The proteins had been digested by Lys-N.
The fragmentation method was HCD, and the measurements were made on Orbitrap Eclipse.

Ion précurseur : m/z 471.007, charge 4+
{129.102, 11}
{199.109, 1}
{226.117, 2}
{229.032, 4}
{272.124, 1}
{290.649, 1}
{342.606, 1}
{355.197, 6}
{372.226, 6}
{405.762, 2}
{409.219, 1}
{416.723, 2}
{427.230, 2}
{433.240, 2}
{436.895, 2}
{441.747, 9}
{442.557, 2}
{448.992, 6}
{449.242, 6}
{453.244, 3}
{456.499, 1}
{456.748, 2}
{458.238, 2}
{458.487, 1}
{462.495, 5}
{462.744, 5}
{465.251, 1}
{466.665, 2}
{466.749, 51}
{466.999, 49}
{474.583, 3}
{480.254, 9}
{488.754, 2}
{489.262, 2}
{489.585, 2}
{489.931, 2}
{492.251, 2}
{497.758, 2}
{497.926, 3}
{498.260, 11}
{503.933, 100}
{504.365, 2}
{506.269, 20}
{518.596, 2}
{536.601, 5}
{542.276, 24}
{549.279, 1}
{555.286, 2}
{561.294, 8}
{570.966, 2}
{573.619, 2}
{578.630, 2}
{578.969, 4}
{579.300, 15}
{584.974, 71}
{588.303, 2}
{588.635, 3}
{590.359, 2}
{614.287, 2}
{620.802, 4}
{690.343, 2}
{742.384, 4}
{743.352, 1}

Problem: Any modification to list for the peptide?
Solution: No, none to report.

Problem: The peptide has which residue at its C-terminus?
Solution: Residue: alanine (A).

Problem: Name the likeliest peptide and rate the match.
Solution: KKDLRNDEHTRRELA
Confidence in the match: almost certain, 99%

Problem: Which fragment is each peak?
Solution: {"441.747": "y(7)++", "506.269": "y(8)++", "620.802": "y(10)++", "503.933": "y(12)+++", "542.276": "y(13)+++", "584.974": "y(14)+++", "129.102": "b(2)++", "372.226": "b(3)", "465.251": "b(11)+++", "497.758": "y(8)-NH3++", "690.343": "y(11)-NH3++", "355.197": "b(3)-NH3", "427.230": "b(7)-NH3++", "466.749": "p-NH3++++", "466.999": "p-NH3++++ M+1"}

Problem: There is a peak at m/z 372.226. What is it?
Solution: The ion b(3) accounts for m/z 372.226: the first 3 residues (KKD), charge 1+.

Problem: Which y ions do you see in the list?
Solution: y7, y8, y10, y12, y13 and y14.

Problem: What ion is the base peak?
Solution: m/z 503.933 = y(12)+++; the last 12 residues (LRNDEHTRRELA), charge 3+.

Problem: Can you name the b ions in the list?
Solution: b2, b3 and b11.